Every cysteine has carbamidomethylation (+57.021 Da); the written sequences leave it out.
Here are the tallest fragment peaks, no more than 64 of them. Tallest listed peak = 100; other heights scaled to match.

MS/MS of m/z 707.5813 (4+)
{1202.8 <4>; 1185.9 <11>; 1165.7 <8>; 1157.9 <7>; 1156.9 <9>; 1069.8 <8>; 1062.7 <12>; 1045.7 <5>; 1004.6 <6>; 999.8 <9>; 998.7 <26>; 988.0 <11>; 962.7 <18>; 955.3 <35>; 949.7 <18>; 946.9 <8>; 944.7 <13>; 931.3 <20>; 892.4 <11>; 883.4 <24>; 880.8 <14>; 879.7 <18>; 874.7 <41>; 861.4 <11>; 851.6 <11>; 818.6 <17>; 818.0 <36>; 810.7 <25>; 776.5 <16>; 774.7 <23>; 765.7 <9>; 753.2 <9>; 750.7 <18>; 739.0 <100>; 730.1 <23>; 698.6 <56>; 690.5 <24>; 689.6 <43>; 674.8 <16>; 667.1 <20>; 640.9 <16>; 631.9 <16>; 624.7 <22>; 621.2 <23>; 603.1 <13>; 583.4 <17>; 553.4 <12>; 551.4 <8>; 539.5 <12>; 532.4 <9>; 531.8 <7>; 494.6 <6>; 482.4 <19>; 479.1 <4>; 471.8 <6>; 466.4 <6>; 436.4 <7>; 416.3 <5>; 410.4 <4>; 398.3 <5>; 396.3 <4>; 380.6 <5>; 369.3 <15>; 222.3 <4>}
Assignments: 603.1 (y10 2+), 739.0 (y14 2+), 774.7 (y15 2+ +A), 818.0 (y16 2+ +S), 883.4 (y17 2+ +M), 531.8 (b9 2+), 640.9 (b11 2+ +MS), 874.7 (y17-H2O 2+), 851.6 (y7 or b24 3+)
Matches:
* ASEHFDYVLMSAGGGTSEHFAPLFEK (0.90)
Modified residues: none | Precursor mass error: +0.1 ppm | Explained intensity: 26% | Cleavages seen: 5 of 25 | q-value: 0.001 | Protein: Aspartate-semialdehyde dehydrogenase (asd, A0A0H3KGC8) | Position in protein: 61-86 | Protein's organism: Staphylococcus aureus

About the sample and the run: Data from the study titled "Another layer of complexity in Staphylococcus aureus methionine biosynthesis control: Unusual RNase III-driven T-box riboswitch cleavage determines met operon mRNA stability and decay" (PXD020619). Biological source: Staphylococcus aureus subsp. aureus str. Newman. Sample conditions: strain: Newman; material: cells; medium: chemically defined medium without methionine; treatment: methionine addition after methionine deprivation; dose: 10 mM methionine. The peptides result from digestion with trypsin. Fragments were measured at unit resolution, so match them within 0.5 m/z.